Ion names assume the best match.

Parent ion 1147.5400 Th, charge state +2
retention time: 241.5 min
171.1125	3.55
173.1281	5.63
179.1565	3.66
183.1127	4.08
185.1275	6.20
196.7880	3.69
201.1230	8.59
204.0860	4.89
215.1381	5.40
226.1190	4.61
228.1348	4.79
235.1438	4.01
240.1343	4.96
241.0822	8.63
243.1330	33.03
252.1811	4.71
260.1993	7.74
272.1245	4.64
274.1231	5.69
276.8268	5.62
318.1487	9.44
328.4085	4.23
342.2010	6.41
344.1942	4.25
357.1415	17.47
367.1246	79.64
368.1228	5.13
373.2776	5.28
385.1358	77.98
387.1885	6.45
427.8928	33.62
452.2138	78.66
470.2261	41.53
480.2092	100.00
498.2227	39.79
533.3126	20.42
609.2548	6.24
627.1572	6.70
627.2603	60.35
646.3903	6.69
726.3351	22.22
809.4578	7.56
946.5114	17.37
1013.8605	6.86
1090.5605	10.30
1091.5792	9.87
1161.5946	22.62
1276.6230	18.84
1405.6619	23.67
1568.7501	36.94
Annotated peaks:
260.1993  y(2) +LK
373.2776  y(3) +L
533.3126  y(4) +C(+57.02)
646.3903  y(5) +L
809.4578  y(6) +Y
946.5114  y(7) +H
1090.5605  y(9) +GS
1161.5946  y(10) +A
1276.6230  y(11) +D
1405.6619  y(12) +E
1568.7501  y(13) +Y
241.0822  b(2) +(-17.03)-QE
385.1358  b(4) +GS
498.2227  b(5) +I
627.2603  b(6) +E
726.3351  b(7) +V
367.1246  b(4)-H2O
480.2092  b(5)-H2O
609.2548  b(6)-H2O
357.1415  a(4)
470.2261  a(5)
173.1281  internal SI-CO
183.1127  internal SI-H2O
201.1230  internal SI
215.1381  internal IE-CO
243.1330  internal IE
274.1231  internal LC(+57.02)
342.2010  internal IEV
387.1885  internal EGSI
Suggested sequence: (-17.03)-QEGSIEVYEDAGSHYLC(+57.02)LLK (99%)
PTMs: cyclisation to pyroglutamate on the N-terminus and carbamidomethylation on C17
Elemental formula: C101H152N24O35S
Share of listed intensity explained: 77%
From protein: Myosin light chain kinase, smooth muscle (MYLK, Q15746)
Observed mass: 2293.065 Da

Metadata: Sample source (organism): Homo sapiens. Conditions of this sample: material: eutopic endometrial stromal cells; method: SILAC spike-in standard, Q Exactive LC-MS/MS. Digestion of the proteins employed trypsin. Ions fragmented via HCD.